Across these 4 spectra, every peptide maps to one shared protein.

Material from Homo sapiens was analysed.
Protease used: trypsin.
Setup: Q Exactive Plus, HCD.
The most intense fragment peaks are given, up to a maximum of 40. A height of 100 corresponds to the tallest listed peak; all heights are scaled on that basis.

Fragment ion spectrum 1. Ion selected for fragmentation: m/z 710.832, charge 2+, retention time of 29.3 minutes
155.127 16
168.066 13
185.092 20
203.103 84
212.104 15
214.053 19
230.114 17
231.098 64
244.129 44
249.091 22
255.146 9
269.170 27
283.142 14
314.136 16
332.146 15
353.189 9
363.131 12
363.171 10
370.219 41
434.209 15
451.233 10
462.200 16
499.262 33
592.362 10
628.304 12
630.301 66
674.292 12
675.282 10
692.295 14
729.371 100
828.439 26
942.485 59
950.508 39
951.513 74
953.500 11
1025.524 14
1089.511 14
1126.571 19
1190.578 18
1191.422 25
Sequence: TETM[Oxidation]NVVMETNK[Label:13C(6)15N(2)] [almost certain, 99%]
Fragment ions: 155.127 [y1] | 203.103 [a2] | 231.098 [b2] | 249.091 [internal-TM[Oxidation]] | 269.170 [y2] | 314.136 [b3-H2O] | 332.146 [b3] | 353.189 [y3-NH3] | 363.131 [internal-TM[Oxidation]N] | 370.219 [y3] | 462.200 [internal-TM[Oxidation]NV] | 499.262 [y4] | 630.301 [y5] | 674.292 [b6-H2O] | 692.295 [b6] | 729.371 [y6] | 828.439 [y7] | 942.485 [y8] | 1025.524 [y9-CH4SO] | 1089.511 [y9] | 1126.571 [y10-CH4SO] | 1190.578 [y10]

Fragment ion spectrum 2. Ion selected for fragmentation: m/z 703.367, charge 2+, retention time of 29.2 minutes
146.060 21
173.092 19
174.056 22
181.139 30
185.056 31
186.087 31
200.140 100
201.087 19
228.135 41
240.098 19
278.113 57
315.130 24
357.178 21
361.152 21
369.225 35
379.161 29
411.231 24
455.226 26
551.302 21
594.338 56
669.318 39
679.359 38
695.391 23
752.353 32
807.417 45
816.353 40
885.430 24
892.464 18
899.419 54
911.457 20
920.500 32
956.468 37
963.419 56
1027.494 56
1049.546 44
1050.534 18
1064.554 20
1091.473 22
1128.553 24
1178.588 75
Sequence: NIEELQQQNQR[Label:13C(6)] [highly likely, 90%]
Fragment ions: 181.139 [y1] | 200.140 [a2] | 228.135 [b2] | 357.178 [b3] | 551.302 [y4] | 679.359 [y5] | 807.417 [y6] | 920.500 [y7] | 1049.546 [y8] | 1178.588 [y9]

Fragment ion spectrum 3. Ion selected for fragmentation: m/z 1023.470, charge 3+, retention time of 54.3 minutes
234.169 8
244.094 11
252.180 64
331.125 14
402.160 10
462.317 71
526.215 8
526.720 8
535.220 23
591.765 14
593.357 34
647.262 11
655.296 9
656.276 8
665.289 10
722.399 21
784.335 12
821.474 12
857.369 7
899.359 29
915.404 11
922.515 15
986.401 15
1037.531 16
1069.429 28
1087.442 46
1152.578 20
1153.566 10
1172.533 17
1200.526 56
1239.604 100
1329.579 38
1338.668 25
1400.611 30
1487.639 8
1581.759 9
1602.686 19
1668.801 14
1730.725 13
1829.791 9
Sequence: TR[Label:13C(6)15N(4)]EEEEDSTIEASDQVSDDTVEMPLPK[Label:13C(6)15N(2)] [almost certain, 99%]
Fragment ions: 234.169 [y2-H2O] | 244.094 [internal-DQ] | 252.180 [y2] | 331.125 [internal-SDQ] | 402.160 [internal-ASDQ] | 462.317 [y4] | 535.220 [b9-H2O++] | 591.765 [b10-H2O++] | 593.357 [y5] | 655.296 [b5] | 656.276 [b11-H2O++] | 665.289 [b11++] | 722.399 [y6] | 784.335 [b6] | 821.474 [y7] | 899.359 [b7] | 915.404 [b16++] | 922.515 [y8] | 986.401 [b8] | 1037.531 [y9] | 1069.429 [b9-H2O] | 1087.442 [b9] | 1152.578 [y10] | 1172.533 [a10] | 1200.526 [b10] | 1239.604 [y11] | 1329.579 [b11] | 1338.668 [y12] | 1400.611 [b12] | 1487.639 [b13] | 1581.759 [y14] | 1602.686 [b14] | 1668.801 [y15] | 1730.725 [b15] | 1829.791 [b16]

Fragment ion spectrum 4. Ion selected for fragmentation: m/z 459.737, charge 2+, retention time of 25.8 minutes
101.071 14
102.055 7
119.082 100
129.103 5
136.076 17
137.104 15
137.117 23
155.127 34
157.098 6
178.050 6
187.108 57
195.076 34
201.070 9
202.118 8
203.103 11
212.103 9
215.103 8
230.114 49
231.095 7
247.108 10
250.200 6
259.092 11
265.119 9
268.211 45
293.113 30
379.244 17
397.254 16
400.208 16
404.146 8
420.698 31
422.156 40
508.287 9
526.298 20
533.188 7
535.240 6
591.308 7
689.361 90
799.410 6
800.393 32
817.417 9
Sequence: TQYEELK[Label:13C(6)15N(2)] [almost certain, 99%]
Fragment ions: 101.071 [Imm-Q] | 102.055 [Imm-E] | 136.076 [Imm-Y] | 137.117 [y1-H2O] | 155.127 [y1] | 202.118 [a2] | 212.103 [b2-H2O] | 230.114 [b2] | 250.200 [y2-H2O] | 259.092 [internal-EE] | 265.119 [internal-YE-CO] | 268.211 [y2] | 293.113 [internal-YE] | 379.244 [y3-H2O] | 397.254 [y3] | 400.208 [y6-H2O++] | 404.146 [internal-YEE-H2O] | 422.156 [internal-YEE] | 508.287 [y4-H2O] | 526.298 [y4] | 535.240 [internal-YEEL] | 689.361 [y5] | 799.410 [y6-H2O] | 800.393 [y6-NH3] | 817.417 [y6]

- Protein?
  Nucleoprotein TPR (TPR, P12270).